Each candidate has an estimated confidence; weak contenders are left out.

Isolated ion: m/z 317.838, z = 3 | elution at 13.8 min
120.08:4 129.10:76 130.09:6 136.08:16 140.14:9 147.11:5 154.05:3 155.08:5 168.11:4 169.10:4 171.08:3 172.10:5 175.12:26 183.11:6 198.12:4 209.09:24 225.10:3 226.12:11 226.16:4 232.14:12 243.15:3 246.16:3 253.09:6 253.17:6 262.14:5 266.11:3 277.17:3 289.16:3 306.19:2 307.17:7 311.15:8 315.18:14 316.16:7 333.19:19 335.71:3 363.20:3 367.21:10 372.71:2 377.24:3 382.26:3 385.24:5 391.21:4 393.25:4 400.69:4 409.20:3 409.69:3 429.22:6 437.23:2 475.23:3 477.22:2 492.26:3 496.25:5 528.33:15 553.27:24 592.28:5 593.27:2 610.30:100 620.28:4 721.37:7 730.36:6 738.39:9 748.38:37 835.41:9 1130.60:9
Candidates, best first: {"VNKGGYTGR": "very strong"}
Elemental formula: C40H66N14O13; Matched intensity: 42%; Cleavages seen: 7 of 8; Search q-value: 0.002; Species: Homo sapiens
Fragment annotation: 136.08 (immonium Y); 175.12 (y1); 232.14 (y2); 243.15 (NK internal); 315.18 (y3-H2O); 316.16 (y3-NH3); 333.19 (y3); 496.25 (y4); 553.27 (y5); 592.28 (y6-H2O); 593.27 (y6-NH3); 610.30 (y6); 721.37 (y7-NH3); 738.39 (y7); 835.41 (y8-NH3)

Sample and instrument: The origin of the sample is Homo sapiens. Experimental condition: material: lung tumor tissue; clinical group: non-small cell lung carcinoma; extract: MHC class I immunoprecipitation (W6/32), eluted peptides. The peptides were measured without protease digestion. For these measurements the instrument was orbitrap.